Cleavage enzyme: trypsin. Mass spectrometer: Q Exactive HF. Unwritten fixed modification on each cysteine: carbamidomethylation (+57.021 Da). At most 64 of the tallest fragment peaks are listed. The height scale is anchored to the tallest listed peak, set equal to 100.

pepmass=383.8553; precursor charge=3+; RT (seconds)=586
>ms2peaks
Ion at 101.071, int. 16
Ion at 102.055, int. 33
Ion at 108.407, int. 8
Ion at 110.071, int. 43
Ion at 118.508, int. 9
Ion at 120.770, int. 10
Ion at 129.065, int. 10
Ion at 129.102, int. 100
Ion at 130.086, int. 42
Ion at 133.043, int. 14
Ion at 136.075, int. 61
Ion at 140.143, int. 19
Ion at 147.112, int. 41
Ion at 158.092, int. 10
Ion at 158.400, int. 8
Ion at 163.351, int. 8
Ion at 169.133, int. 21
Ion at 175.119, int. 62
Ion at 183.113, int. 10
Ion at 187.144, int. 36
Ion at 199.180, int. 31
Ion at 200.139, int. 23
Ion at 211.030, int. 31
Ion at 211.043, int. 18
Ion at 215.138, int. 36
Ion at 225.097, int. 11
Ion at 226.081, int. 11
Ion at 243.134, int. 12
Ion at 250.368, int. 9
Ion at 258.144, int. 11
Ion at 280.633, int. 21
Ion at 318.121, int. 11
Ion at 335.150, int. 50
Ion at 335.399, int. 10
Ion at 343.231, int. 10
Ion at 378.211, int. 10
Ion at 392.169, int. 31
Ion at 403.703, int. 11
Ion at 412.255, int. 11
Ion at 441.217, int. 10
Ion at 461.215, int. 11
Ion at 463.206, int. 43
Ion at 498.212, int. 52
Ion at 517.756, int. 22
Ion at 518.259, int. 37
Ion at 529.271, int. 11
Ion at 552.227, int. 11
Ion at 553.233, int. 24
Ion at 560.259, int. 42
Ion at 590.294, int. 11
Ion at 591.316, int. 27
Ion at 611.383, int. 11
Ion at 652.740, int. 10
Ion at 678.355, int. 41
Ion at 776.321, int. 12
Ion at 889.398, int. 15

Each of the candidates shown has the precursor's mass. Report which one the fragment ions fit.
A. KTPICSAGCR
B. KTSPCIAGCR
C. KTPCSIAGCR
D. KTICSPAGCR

Candidate D. Matches (b and y ions) = 4 for A, 4 for B, 4 for C and 8 for D.

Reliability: very strong
Annotation:
m/z 175.119: y1
m/z 335.150: y2
m/z 392.169: y3
m/z 463.206: y4
m/z 560.259: y5
m/z 280.633: y5^2
m/z 343.231: b3
m/z 590.294: b5
m/z 158.092: y1-17
m/z 318.121: y2-17
m/z 133.043: immonium C(cam)